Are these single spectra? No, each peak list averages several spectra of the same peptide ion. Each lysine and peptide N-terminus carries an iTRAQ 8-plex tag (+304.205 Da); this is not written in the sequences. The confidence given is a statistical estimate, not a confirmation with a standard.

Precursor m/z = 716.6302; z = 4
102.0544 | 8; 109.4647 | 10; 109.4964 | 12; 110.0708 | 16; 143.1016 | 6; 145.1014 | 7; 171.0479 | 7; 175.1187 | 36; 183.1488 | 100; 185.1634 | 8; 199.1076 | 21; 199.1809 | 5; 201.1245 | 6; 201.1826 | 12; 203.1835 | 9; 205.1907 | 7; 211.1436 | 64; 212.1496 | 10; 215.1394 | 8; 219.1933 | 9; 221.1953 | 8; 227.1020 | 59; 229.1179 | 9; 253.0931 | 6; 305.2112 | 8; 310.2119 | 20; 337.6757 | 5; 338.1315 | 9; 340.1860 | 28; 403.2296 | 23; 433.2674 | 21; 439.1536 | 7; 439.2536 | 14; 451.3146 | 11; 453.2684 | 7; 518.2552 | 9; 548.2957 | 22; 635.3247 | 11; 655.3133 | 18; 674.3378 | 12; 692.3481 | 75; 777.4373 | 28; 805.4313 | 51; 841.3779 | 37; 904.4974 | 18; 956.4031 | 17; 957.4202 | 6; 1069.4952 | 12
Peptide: QDSGLVPIVEPEILLDGEHDIDR
Confidence: confident
Theoretical neutral mass: 2862.4918 Da; Intensity explained: 85%; Protein's organism: Arabidopsis thaliana; Order not shown by the fragments: P7-L14, G17-E18, I21-D22
Assigned peaks:
102.0544 → imm E
110.0708 → imm H
175.1187 → y1
183.1488 → int. PI-CO
199.1076 → int. EP-CO
201.1245 → int. VE-CO
211.1436 → int. PI
212.1496 → int. PI M+1
227.1020 → int. EP
229.1179 → int. VE
253.0931 → int. HD
305.2112 → intact tag
310.2119 → int. LVP
340.1860 → int. PEI
403.2296 → y3
433.2674 → b1
439.1536 → int. DGEH
439.2536 → int. PIVE
453.2684 → int. PEIL
518.2552 → y4
548.2957 → b2
635.3247 → b3
655.3133 → y5
674.3378 → b4-H2O
692.3481 → b4
777.4373 → a5
805.4313 → b5
841.3779 → y7
904.4974 → b6
956.4031 → y8
957.4202 → y8 M+1
1069.4952 → y9

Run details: Species: Arabidopsis thaliana. Spectra were acquired by HCD fragmentation.